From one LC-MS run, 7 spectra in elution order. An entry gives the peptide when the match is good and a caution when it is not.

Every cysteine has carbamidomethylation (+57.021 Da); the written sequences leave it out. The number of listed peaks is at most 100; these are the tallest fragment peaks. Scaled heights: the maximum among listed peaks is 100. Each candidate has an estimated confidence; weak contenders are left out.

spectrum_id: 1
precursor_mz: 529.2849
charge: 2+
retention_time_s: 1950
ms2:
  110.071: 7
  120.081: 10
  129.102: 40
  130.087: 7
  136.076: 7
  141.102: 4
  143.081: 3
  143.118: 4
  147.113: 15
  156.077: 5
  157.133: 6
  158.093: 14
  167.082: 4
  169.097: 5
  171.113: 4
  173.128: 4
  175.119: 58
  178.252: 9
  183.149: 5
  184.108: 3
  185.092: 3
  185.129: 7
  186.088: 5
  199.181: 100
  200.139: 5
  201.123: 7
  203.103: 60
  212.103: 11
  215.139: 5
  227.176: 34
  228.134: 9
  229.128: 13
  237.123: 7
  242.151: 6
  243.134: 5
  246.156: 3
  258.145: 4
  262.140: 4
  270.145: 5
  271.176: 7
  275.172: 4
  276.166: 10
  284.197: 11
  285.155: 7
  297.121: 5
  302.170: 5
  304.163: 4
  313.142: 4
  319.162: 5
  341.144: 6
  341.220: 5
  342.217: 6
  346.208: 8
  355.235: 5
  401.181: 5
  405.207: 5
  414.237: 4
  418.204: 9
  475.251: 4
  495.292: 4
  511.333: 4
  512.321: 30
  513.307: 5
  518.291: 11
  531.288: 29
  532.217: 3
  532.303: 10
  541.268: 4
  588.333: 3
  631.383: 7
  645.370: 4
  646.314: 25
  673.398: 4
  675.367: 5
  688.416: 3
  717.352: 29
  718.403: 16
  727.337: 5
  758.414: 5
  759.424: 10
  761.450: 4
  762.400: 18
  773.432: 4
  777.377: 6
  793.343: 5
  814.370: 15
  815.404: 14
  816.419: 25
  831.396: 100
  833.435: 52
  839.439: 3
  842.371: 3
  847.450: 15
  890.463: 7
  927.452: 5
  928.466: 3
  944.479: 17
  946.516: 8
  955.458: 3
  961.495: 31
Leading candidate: LLNADINER, high, 99%
Modified residues: none | Calculated monoisotopic mass: 1056.5564 Da | Intensity explained: 38% | Order not fixed by the main ion series: none
What each peak is: {"158.093": "y1-17", "175.119": "y1", "199.181": "a2", "227.176": "b2", "304.163": "y2", "341.220": "b3", "401.181": "y3-17", "418.204": "y3", "531.288": "y4", "646.314": "y5", "717.352": "y6", "814.370": "y7-17", "831.396": "y7", "927.452": "y8-17", "944.479": "y8"}

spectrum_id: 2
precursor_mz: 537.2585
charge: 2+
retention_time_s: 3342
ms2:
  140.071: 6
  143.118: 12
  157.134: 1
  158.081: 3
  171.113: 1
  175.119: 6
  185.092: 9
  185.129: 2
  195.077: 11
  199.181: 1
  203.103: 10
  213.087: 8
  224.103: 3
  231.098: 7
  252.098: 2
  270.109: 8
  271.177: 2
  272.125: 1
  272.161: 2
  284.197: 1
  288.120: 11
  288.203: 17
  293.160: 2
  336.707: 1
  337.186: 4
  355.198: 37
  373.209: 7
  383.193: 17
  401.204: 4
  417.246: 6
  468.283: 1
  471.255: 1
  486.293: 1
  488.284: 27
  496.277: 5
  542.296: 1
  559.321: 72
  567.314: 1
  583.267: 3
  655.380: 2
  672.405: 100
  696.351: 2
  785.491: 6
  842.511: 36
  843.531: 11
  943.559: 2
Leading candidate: TEFLYMNR, medium, 65% or TEFLFM(ox)NR, very low, 25%
What each peak is, assuming the first: {"175.119": "y1", "203.103": "a2", "213.087": "b2-18", "231.098": "b2", "583.267": "y4", "696.351": "y5"}
Likely interfering peptide: ETGILAAELR (2+, m/z 536.80): b3 288.120, y2 288.203, b4 401.204, y3 417.246, y4 488.284, y5 559.321, y6 672.405, y7 785.491, y8 842.511, y9 943.559

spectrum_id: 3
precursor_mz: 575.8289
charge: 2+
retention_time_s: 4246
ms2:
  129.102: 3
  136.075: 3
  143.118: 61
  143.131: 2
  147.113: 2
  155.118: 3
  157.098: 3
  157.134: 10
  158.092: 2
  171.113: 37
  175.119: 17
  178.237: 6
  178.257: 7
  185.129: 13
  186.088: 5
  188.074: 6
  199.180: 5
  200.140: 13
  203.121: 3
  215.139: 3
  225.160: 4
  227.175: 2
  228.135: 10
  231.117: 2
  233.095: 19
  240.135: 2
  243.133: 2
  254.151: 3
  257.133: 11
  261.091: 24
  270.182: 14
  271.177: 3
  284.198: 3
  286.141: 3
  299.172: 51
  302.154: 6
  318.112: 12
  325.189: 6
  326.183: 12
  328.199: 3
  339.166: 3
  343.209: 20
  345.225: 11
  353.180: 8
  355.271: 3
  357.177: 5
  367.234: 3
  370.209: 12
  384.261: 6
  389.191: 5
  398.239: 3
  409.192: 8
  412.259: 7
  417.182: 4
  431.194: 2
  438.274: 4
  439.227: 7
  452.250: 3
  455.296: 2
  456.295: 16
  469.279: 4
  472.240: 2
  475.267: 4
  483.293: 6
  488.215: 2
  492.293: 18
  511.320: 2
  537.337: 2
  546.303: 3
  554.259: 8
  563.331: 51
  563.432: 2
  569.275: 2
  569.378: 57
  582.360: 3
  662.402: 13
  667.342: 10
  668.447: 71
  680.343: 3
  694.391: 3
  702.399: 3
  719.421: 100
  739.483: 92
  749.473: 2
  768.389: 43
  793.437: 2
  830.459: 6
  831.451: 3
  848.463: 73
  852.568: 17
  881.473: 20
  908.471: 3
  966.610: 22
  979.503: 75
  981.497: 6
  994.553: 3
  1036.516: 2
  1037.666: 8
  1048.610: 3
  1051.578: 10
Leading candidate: VGLITLDTYR, fairly high, 90%
Modified residues: none | Calculated monoisotopic mass: 1149.6394 Da | Intensity explained: 11% | Order not fixed by the main ion series: T8-Y9
What each peak is: {"129.102": "a2", "136.075": "Imm-Y", "157.098": "b2", "158.092": "y1-17", "175.119": "y1", "270.182": "b3", "439.227": "y3", "554.259": "y4", "667.342": "y5", "768.389": "y6", "881.473": "y7", "994.553": "y8", "1051.578": "y9"}
Likely interfering peptide: IANLAVIIPAR (2+, m/z 575.87): b2 185.129, b3 299.172, y3 343.209, b4 412.259, y4 456.295, b5 483.293, y5 569.378, b6 582.360, y6 668.447, y7 739.483, y8 852.568, y9 966.610

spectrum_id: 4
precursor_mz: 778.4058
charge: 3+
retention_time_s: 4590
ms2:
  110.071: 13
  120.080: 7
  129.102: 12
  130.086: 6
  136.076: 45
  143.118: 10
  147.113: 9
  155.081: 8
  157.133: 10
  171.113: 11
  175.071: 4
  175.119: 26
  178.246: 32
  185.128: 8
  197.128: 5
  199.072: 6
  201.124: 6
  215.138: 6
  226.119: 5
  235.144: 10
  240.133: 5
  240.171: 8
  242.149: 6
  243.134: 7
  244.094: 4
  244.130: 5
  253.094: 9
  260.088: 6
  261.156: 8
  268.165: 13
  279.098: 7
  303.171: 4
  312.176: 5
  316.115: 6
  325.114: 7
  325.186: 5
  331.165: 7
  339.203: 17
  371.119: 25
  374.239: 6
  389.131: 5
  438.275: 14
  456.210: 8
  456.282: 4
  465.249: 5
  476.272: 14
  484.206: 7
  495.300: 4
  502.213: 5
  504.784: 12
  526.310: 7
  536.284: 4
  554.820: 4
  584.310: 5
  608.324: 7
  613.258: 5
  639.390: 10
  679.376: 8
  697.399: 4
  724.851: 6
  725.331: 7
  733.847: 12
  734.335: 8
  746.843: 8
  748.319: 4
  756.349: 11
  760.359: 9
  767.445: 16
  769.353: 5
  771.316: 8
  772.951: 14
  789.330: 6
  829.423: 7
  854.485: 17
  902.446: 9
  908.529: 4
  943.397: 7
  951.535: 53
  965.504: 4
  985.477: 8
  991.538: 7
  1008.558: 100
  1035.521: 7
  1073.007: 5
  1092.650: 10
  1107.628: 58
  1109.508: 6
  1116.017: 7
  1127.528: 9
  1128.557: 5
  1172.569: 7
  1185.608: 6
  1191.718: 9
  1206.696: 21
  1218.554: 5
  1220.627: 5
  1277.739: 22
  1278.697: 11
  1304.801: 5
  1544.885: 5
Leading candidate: ESGDLEGTPGIAVVGPSGALTLHR, high, 99%
Modified residues: none | Calculated monoisotopic mass: 2332.2023 Da | Intensity explained: 56% | Order not fixed by the main ion series: E1-D4, E6-T8, P9-G10, G18-A19, T21-L22
What each peak is: {"110.071": "Imm-H", "143.118": "internal-GI-28", "155.081": "internal-PG", "157.133": "internal-IA-28", "171.113": "internal-GI", "175.119": "y1", "185.128": "internal-IA", "197.128": "internal-LT-18", "199.072": "b2-18", "215.138": "internal-LT", "242.149": "internal-GIA", "243.134": "internal-LE", "260.088": "internal-SGD", "268.165": "internal-PGI", "312.176": "y2", "339.203": "internal-PGIA", "371.119": "b4-18", "389.131": "b4", "476.272": "y9^2", "484.206": "b5-18", "502.213": "b5", "504.784": "y10^2", "526.310": "y4", "613.258": "b6-18", "639.390": "y5", "767.445": "y7", "771.316": "b8-18", "772.951": "y16^2", "789.330": "b8", "854.485": "y8", "943.397": "b10", "951.535": "y9", "991.538": "y10-17", "1008.558": "y10", "1107.628": "y11", "1109.508": "b12-18", "1127.528": "b12", "1206.696": "y12", "1277.739": "y13", "1544.885": "y16"}

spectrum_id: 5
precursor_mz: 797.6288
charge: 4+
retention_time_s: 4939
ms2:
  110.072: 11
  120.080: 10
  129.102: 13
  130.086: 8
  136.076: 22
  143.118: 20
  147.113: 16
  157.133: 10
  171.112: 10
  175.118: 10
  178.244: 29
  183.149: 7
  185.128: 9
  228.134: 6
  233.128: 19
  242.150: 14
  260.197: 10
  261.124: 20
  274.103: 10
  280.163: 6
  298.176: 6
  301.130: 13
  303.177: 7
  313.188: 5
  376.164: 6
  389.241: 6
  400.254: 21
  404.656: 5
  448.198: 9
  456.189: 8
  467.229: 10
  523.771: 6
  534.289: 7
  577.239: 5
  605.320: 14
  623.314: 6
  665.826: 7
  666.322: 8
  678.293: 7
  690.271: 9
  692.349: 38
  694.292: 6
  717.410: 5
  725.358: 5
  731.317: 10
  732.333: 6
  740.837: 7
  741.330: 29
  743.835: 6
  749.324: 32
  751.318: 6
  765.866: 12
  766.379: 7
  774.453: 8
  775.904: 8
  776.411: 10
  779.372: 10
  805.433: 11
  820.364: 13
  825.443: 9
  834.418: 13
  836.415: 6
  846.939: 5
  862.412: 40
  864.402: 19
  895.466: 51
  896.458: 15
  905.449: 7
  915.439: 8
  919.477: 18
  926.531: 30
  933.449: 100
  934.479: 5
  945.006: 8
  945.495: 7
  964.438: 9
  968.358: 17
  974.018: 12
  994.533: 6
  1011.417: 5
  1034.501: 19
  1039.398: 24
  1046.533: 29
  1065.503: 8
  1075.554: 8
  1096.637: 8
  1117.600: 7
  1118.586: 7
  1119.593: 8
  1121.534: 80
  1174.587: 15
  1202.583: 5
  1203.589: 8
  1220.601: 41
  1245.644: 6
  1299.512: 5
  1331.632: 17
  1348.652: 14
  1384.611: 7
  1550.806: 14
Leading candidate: YHSMNGYDAPYVPGWDTHGLPIEQQAIK, fairly high, 90%
Modified residues: none | Calculated monoisotopic mass: 3186.4869 Da | Intensity explained: 18% | Order not fixed by the main ion series: Y1-H2, S3-G6, Y7-D8, P10-Y11, G14-H18, G19-L20, P21-A26
What each peak is: {"110.072": "Imm-H", "129.102": "y1-18", "130.086": "y1-17", "136.076": "Imm-Y", "147.113": "y1", "260.197": "y2", "301.130": "b2", "690.271": "b6", "846.939": "y15^2", "895.466": "y16^2", "926.531": "y8", "945.006": "y17^2", "968.358": "b8", "1039.398": "b9", "1096.637": "y10", "1299.512": "b11"}

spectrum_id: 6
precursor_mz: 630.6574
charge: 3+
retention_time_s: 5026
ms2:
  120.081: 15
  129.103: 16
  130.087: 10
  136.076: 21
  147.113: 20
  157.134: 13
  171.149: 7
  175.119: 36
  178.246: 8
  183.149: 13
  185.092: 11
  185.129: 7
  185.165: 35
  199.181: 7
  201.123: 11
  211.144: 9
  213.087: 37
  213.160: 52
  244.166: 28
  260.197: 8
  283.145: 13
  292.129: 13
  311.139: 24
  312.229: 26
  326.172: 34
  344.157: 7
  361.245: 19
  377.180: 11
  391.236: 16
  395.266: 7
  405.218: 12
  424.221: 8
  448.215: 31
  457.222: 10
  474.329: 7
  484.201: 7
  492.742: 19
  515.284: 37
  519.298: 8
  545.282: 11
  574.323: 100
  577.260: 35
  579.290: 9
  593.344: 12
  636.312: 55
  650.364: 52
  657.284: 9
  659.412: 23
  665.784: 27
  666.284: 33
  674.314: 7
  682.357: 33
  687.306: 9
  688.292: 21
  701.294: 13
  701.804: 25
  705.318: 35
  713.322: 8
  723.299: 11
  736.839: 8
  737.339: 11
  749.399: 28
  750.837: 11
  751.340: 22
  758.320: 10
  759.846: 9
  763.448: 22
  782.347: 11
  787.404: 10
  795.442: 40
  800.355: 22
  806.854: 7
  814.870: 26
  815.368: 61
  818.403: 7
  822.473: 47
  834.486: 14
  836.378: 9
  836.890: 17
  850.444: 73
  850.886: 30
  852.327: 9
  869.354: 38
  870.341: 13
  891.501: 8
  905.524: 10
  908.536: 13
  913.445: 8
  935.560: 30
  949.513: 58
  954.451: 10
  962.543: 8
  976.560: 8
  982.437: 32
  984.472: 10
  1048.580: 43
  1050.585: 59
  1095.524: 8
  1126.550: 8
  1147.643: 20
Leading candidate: NDGPHYGQLLLYQFPK, fairly high, 90%
Modified residues: none | Calculated monoisotopic mass: 1888.9472 Da | Intensity explained: 16% | Order not fixed by the main ion series: N1-Q8
What each peak is: {"120.081": "Imm-F", "129.103": "y1-18", "130.087": "y1-17", "136.076": "Imm-Y", "147.113": "y1", "244.166": "y2", "391.236": "y3", "519.298": "y4", "682.357": "y5", "795.442": "y6", "852.327": "b8-17", "869.354": "b8", "891.501": "y7-17", "908.536": "y7", "954.451": "a9", "982.437": "b9", "1095.524": "b10"}
Likely interfering peptide: LPDLYNAITIK (2+, m/z 630.87): b2 211.144, y2 260.197, b3 326.172, y3 361.245, y4 474.329, y6 659.412, b7 787.404, y7 822.473, y8 935.560, y9 1050.585, y10 1147.643

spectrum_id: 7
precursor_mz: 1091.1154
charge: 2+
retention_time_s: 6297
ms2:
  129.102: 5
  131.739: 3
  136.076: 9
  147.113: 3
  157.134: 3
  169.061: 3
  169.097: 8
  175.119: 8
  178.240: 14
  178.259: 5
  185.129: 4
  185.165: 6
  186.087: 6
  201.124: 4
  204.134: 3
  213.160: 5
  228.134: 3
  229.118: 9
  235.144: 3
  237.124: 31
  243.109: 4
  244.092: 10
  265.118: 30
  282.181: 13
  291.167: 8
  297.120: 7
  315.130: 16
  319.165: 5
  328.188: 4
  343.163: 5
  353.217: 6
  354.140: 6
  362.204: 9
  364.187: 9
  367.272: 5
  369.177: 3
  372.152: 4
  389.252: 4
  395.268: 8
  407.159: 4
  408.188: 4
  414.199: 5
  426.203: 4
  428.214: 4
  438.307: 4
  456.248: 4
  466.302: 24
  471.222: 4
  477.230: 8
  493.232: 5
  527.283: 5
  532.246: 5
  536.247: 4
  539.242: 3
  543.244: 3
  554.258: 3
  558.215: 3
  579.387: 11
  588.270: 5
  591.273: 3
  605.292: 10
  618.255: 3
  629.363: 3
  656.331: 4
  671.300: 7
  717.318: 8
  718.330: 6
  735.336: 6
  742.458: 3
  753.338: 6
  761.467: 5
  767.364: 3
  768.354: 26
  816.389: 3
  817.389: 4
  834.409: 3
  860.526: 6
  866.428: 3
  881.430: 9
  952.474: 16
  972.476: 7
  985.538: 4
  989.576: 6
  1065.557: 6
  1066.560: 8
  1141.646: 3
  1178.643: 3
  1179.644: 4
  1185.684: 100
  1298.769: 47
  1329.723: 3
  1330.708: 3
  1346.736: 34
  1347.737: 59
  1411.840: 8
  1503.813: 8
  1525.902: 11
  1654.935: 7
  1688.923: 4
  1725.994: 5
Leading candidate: LVDQAENILPVEVTSAITLR, high, 99%
Modified residues: none | Calculated monoisotopic mass: 2180.2052 Da | Intensity explained: 32% | Order not fixed by the main ion series: L1-V2, P10-V11, V13-I17, T18-L19
What each peak is: {"175.119": "y1", "185.165": "a2", "213.160": "b2", "315.130": "internal-DQA", "328.188": "b3", "343.163": "internal-VDQ", "389.252": "y3", "414.199": "internal-VDQA", "428.214": "internal-AENI", "456.248": "b4", "527.283": "b5", "656.331": "b6", "753.338": "b7-17", "860.526": "y8", "866.428": "b8-17", "989.576": "y9", "1185.684": "y11", "1298.769": "y12", "1411.840": "y13", "1503.813": "b14-18", "1525.902": "y14", "1654.935": "y15", "1725.994": "y16"}
Likely interfering peptide: TYVEGQGVPALIAIYQDASGK (2+, m/z 1090.56): y1 147.113, y2 204.134, b2 265.118, y3 291.167, y4 362.204, b3 364.187, y5 477.230, b4 493.232, y6 605.292, b7 735.336, y7 768.354, y9 952.474, y10 1065.557, y11 1178.643, y13 1346.736

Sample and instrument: The sample analysed here came from Moorella thermoacetica ATCC 39073. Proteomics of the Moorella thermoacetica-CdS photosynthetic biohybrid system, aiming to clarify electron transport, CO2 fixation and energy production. Sample conditions: strain: ATCC 39073. Digested with trypsin. Note that the data were acquired on Orbitrap Fusion Lumos with HCD fragmentation.